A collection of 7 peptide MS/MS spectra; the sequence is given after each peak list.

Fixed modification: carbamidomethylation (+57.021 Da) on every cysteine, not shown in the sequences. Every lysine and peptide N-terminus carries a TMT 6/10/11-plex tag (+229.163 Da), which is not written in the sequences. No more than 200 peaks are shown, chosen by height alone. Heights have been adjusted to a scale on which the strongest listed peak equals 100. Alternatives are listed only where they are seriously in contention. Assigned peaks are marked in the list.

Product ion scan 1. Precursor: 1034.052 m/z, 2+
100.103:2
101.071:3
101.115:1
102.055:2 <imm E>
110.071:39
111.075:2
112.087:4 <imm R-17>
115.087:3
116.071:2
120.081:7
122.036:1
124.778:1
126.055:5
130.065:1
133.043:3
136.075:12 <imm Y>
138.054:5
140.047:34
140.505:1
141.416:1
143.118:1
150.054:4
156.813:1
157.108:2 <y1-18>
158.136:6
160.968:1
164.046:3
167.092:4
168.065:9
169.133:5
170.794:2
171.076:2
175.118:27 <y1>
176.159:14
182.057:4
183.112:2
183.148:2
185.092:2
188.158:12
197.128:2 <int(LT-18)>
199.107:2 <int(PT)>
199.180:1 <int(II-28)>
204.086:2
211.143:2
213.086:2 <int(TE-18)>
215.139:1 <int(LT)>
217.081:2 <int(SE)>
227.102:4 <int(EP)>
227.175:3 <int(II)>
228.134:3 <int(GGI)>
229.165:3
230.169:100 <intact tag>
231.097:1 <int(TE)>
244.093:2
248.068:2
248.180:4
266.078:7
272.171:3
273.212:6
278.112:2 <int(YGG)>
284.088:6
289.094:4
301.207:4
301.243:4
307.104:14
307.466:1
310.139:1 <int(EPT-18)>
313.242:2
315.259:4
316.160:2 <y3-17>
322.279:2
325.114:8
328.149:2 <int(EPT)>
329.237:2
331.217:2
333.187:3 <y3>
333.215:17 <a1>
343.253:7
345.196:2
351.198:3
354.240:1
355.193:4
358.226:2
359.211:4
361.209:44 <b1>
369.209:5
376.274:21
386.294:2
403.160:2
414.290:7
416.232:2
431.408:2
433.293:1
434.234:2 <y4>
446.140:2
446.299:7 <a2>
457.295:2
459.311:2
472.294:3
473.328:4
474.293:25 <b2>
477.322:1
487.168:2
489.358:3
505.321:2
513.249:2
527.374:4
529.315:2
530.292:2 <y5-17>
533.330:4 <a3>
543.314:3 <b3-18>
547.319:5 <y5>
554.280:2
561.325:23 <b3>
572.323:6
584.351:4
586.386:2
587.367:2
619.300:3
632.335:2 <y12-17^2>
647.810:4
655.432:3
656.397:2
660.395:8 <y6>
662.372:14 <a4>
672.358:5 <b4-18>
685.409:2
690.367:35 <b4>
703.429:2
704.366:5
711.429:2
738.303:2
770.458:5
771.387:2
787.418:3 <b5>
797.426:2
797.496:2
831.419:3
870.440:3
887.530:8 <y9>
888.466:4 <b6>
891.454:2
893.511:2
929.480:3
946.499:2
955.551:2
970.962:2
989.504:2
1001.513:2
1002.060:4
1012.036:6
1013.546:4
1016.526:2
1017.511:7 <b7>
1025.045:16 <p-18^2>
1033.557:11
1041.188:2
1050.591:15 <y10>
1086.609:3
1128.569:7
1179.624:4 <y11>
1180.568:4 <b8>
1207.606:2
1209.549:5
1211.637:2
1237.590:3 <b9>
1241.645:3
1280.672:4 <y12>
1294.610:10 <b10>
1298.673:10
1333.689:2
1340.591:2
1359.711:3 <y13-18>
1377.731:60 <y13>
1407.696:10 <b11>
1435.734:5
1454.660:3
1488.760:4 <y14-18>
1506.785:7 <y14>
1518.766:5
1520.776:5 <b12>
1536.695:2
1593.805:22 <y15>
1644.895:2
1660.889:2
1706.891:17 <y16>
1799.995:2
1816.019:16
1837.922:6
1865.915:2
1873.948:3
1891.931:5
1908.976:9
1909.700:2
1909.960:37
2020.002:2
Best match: MLSEPTEYGGIILTSAR
Est. probability: 99%
Not ruled out: none

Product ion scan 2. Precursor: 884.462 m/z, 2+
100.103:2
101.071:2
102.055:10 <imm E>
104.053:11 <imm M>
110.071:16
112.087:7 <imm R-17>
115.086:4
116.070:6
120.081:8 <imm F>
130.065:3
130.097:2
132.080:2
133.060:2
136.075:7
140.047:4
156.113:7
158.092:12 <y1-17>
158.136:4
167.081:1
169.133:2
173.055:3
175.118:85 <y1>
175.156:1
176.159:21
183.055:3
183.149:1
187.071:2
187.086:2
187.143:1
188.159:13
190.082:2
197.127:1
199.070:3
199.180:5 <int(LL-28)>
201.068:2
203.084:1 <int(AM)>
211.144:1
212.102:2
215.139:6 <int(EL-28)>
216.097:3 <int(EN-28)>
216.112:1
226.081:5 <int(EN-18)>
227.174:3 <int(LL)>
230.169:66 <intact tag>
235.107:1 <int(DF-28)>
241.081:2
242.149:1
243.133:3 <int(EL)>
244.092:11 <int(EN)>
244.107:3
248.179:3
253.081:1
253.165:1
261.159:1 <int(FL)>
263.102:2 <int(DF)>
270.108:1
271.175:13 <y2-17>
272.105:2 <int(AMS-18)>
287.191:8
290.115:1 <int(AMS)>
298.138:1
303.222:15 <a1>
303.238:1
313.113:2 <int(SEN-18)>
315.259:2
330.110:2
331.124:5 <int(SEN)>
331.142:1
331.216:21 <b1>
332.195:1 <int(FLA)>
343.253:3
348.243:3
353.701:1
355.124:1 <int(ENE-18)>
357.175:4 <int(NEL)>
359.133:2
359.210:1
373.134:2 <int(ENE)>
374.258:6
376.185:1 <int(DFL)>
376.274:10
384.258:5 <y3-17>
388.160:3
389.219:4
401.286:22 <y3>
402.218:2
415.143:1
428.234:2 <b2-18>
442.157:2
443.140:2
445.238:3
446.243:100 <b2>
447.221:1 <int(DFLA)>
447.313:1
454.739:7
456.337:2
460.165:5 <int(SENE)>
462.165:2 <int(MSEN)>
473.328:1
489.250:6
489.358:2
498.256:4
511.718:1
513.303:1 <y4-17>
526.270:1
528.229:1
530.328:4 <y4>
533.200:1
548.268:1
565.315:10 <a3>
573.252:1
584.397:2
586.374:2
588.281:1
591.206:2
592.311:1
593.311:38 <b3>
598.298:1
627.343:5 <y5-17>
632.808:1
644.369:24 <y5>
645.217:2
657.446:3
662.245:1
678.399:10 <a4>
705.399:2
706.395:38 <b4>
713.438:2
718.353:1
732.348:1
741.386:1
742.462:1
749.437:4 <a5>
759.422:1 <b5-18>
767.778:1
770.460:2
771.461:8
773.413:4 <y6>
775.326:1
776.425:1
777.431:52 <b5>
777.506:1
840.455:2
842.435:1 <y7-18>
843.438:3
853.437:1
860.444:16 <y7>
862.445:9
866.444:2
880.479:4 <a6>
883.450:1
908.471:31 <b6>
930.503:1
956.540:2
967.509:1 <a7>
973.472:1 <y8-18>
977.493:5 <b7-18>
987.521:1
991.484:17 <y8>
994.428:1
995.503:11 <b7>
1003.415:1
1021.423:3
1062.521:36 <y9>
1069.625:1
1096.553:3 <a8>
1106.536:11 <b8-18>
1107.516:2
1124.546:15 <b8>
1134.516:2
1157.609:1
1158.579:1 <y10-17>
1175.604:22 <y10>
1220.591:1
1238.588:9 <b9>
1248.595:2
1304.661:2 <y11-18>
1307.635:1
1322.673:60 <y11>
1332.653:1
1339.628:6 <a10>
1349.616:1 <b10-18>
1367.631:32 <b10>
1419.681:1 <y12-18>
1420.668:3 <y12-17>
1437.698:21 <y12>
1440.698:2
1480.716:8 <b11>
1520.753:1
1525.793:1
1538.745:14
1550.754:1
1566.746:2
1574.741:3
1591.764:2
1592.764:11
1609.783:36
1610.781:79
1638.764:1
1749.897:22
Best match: TDFLAMSENELLR
Est. probability: 99%
Not ruled out: none

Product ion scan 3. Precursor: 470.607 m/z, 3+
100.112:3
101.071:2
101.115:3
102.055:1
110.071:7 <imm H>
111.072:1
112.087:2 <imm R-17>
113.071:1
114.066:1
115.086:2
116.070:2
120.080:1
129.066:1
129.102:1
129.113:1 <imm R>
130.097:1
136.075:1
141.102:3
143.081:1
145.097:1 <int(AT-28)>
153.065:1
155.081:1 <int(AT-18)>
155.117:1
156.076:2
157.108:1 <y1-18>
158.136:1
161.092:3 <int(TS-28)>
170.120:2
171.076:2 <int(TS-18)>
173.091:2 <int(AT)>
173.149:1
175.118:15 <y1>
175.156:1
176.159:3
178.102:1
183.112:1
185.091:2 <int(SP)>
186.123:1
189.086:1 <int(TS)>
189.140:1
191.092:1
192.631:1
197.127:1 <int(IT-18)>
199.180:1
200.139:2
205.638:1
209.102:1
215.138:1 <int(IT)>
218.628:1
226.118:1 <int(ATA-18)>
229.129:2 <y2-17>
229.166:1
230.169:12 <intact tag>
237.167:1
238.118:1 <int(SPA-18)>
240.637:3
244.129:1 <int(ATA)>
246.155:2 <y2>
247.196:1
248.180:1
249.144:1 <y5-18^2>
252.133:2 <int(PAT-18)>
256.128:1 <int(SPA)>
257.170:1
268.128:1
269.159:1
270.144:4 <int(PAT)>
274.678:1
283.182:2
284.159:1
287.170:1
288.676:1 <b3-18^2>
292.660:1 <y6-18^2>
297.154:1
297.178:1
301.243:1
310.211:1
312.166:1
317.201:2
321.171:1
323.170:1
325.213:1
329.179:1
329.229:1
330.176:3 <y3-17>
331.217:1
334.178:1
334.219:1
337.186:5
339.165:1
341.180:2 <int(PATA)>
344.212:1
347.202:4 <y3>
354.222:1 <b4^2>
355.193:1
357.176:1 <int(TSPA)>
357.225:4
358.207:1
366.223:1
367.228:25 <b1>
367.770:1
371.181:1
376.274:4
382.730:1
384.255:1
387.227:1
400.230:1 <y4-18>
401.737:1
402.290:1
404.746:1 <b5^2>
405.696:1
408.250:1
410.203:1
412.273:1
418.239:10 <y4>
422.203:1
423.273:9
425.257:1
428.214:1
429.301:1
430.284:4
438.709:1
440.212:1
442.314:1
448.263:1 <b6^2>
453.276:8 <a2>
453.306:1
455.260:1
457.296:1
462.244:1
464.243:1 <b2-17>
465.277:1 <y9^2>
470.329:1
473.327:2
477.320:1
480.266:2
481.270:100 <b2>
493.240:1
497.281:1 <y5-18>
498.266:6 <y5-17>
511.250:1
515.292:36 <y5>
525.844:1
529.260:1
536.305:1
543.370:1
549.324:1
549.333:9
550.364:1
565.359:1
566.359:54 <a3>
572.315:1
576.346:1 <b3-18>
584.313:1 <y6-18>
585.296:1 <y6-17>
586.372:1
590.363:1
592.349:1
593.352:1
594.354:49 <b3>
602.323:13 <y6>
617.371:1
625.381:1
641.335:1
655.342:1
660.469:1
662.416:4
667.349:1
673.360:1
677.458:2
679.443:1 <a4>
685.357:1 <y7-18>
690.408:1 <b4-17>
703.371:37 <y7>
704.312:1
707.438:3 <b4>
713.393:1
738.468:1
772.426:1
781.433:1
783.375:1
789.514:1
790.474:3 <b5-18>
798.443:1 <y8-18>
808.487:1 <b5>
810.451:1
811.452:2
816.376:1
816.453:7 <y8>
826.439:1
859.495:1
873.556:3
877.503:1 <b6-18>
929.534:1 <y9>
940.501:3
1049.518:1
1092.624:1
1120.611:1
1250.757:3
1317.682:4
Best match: HNLITSPATAR
Est. probability: 99%
Not ruled out: none

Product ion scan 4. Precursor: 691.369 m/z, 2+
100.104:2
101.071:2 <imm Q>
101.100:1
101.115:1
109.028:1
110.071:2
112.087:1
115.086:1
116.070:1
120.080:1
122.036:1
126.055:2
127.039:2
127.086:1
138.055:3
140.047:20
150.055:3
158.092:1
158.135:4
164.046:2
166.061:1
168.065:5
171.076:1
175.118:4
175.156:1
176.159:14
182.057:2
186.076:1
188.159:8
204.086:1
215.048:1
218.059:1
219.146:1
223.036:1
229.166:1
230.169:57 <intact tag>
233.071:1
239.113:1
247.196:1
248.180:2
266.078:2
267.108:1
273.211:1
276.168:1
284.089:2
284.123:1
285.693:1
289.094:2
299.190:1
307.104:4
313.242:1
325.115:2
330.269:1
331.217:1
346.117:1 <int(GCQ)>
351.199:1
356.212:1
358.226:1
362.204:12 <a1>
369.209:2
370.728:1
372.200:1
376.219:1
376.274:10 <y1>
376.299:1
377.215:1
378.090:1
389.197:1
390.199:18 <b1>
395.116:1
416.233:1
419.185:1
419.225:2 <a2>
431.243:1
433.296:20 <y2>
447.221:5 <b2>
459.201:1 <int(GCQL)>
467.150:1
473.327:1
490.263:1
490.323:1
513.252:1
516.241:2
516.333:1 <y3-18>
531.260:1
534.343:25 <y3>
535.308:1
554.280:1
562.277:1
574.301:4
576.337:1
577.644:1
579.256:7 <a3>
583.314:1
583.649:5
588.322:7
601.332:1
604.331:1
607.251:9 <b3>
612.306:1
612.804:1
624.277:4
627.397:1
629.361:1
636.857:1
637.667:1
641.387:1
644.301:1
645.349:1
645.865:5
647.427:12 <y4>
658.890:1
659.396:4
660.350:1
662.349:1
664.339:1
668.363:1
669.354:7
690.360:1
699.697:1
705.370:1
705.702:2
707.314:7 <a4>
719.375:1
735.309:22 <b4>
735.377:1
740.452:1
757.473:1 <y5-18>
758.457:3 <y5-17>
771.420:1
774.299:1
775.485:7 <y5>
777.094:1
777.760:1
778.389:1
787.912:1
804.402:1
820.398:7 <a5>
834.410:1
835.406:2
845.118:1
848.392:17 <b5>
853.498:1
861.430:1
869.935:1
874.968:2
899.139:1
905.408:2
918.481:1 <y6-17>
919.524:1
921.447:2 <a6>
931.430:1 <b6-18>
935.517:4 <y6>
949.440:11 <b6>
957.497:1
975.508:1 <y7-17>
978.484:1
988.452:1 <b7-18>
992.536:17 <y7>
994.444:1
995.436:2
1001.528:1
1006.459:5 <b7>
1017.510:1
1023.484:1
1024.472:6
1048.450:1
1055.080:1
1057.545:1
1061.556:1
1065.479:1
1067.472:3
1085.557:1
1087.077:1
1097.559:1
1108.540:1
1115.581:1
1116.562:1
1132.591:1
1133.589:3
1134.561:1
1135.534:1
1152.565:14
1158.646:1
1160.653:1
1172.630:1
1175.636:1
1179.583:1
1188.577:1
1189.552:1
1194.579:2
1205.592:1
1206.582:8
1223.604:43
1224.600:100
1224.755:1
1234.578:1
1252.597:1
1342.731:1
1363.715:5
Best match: CGCQLTGK
Est. probability: 99%
Not ruled out: none

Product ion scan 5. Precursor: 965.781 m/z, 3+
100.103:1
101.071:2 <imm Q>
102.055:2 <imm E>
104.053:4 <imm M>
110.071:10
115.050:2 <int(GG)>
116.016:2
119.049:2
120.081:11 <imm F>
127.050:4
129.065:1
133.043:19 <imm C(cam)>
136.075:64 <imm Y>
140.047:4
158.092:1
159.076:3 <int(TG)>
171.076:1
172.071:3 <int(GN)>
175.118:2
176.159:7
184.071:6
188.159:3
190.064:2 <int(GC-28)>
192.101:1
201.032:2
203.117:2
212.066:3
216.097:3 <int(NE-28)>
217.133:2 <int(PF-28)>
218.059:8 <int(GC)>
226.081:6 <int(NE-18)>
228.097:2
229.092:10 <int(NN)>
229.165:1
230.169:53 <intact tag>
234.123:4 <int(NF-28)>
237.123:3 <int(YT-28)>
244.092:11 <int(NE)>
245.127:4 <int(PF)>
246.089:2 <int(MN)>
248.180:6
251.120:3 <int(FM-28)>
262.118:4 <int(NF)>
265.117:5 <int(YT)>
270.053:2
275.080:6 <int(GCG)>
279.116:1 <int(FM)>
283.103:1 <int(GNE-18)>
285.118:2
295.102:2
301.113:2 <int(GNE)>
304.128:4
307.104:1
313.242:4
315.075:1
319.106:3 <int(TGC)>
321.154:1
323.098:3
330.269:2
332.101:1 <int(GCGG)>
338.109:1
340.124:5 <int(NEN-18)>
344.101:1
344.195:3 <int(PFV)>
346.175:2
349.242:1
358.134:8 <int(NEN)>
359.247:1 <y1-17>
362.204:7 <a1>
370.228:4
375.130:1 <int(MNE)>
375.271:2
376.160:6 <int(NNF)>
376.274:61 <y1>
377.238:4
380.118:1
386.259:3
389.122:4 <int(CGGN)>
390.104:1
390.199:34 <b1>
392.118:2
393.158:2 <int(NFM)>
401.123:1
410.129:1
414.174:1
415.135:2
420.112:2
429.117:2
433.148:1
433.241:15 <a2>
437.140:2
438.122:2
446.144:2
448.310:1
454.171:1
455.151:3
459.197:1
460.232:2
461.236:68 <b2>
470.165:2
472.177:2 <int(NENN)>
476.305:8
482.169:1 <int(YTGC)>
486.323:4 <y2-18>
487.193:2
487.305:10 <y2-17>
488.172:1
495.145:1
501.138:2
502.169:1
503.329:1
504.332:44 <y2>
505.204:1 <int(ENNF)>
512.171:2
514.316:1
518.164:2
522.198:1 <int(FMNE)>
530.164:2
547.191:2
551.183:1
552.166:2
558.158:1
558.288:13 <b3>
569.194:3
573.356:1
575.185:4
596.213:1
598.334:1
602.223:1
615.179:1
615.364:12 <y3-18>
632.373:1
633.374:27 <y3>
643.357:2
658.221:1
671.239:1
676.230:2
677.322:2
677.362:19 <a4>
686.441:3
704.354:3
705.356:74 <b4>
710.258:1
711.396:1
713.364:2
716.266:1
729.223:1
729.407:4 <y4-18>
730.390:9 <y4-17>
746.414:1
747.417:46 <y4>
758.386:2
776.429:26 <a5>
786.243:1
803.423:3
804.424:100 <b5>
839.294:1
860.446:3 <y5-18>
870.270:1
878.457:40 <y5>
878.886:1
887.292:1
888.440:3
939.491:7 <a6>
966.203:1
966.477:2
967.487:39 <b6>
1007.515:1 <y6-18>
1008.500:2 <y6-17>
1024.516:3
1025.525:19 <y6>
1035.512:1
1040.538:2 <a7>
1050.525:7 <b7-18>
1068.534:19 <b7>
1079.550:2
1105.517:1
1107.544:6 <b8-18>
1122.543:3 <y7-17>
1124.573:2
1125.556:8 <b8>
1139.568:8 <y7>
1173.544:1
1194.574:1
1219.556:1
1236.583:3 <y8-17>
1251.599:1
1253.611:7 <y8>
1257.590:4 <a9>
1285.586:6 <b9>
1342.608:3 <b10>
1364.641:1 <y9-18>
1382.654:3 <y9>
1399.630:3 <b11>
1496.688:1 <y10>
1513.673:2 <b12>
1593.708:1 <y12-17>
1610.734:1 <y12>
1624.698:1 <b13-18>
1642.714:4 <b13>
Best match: CAPFVYTGCGGNENNFMNEQK
Est. probability: 99%
Not ruled out: none

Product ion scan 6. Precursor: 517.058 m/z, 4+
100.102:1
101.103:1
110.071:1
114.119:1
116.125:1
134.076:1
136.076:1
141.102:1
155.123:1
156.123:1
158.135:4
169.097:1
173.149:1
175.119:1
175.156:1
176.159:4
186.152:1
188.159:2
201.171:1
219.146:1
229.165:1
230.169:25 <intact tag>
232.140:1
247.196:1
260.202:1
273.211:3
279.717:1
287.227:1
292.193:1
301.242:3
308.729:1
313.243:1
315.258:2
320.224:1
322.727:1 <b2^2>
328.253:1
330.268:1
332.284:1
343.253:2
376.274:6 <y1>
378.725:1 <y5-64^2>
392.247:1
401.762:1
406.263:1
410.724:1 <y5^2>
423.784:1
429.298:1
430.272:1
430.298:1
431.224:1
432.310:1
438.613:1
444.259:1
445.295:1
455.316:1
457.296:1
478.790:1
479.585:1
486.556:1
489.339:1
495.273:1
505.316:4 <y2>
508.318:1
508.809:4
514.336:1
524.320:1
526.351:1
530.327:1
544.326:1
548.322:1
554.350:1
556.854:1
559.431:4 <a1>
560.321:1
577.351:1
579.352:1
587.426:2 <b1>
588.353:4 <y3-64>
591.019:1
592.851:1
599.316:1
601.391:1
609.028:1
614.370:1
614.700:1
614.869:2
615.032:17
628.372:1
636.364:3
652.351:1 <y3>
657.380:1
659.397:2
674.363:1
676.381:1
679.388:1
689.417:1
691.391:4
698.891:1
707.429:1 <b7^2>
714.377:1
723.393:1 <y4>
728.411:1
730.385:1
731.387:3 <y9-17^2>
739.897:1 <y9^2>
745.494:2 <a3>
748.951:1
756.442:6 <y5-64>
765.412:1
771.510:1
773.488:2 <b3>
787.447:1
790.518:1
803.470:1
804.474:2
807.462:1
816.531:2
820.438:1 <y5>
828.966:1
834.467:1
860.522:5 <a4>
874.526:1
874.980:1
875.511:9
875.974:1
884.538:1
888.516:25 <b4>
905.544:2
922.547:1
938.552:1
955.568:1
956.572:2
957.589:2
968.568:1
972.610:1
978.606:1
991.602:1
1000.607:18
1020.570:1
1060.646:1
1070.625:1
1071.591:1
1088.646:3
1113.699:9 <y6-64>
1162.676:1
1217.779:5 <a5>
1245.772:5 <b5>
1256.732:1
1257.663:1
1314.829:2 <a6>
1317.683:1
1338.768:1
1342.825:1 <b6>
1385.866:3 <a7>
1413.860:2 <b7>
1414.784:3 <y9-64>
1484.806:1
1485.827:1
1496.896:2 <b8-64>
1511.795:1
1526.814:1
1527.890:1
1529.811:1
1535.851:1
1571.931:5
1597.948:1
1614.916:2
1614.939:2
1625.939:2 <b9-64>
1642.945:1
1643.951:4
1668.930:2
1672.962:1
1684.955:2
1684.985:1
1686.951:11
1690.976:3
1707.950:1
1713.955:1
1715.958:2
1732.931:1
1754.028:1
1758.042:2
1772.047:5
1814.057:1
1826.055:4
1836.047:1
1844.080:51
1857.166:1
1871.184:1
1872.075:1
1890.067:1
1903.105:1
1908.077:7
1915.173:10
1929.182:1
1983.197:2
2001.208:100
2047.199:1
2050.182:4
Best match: KGEDKPAM[+15.9949]EK
Est. probability: 90%
Not ruled out: none

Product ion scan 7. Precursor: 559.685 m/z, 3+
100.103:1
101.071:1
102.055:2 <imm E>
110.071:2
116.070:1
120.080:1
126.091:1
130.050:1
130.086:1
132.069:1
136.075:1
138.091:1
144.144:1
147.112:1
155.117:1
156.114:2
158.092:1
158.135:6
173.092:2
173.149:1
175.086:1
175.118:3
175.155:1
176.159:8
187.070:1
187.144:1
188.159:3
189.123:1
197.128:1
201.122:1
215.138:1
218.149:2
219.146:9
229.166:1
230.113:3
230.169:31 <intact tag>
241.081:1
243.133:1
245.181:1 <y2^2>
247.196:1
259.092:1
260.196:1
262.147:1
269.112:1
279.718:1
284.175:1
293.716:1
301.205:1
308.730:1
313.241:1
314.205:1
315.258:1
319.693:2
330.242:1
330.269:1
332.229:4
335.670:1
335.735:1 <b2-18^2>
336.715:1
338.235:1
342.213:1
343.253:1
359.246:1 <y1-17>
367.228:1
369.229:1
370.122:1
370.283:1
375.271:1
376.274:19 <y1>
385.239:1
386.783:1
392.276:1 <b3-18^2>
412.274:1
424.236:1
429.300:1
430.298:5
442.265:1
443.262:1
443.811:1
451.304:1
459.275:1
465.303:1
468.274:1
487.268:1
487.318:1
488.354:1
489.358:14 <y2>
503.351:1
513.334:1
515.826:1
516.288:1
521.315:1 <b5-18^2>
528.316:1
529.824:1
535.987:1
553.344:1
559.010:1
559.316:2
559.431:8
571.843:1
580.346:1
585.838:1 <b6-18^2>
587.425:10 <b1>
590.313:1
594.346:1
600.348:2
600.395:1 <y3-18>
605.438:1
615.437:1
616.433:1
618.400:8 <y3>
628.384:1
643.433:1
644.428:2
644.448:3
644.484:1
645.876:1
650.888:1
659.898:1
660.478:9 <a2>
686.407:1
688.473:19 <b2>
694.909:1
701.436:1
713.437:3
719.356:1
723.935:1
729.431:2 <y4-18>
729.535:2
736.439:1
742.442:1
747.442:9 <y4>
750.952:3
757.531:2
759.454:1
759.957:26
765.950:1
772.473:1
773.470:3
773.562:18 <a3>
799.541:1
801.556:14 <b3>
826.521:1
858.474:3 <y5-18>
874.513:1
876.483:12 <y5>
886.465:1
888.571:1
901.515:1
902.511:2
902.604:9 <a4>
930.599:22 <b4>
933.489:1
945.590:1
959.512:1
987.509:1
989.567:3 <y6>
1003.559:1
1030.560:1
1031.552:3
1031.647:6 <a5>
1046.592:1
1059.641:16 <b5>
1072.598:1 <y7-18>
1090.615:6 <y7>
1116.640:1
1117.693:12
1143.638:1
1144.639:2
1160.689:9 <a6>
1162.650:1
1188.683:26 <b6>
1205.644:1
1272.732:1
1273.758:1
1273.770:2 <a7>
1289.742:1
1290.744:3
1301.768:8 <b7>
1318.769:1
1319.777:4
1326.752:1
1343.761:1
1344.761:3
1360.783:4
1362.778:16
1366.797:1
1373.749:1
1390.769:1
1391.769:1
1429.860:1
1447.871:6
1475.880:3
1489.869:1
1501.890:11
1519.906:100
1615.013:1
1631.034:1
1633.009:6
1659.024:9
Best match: KTIEEELK
Est. probability: 99%
Not ruled out: none

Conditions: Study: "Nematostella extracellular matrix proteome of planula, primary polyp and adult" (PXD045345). The sample derives from Nematostella vectensis. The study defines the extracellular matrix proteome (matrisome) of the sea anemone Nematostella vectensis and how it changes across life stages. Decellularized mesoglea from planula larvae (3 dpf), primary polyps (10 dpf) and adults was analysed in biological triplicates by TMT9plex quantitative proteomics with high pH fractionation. The protease here was trypsin. These spectra were measured on Q Exactive.